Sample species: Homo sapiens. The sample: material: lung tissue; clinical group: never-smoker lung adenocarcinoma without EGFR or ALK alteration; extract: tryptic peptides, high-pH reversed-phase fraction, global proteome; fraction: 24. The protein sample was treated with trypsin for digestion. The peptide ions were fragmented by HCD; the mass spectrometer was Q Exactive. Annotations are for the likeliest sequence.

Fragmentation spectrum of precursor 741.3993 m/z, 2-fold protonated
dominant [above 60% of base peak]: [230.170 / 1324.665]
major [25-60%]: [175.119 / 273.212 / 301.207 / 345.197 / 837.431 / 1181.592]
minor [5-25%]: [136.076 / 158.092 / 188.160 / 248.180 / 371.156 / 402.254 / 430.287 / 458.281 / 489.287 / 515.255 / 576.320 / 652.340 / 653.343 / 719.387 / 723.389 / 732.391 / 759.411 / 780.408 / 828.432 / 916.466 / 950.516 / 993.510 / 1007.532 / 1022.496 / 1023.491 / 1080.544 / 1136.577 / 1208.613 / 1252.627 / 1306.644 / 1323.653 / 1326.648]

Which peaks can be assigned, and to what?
{"175.119": "y1", "759.411": "y9", "993.510": "y11", "1080.544": "y12", "1181.592": "y13", "301.207": "b1", "402.254": "b2", "489.287": "b3", "576.320": "b4", "723.389": "b5", "780.408": "b6", "837.431": "b7", "950.516": "b8", "1007.532": "b9", "1208.613": "b12", "158.092": "y1-NH3", "515.255": "y6-NH3", "273.212": "a1", "732.391": "p-H2O(2+)", "230.170": "tag ion"}

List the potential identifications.
[+229.1629]-ATSSFGGLGGGSVR
Estimated confidence: very strong, 99%

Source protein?
Keratin, type I cytoskeletal 19 (KRT19, P08727), residues 11 to 24.

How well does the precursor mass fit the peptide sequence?
The calculated m/z comes out at 741.3991, for an error of +0.2 ppm.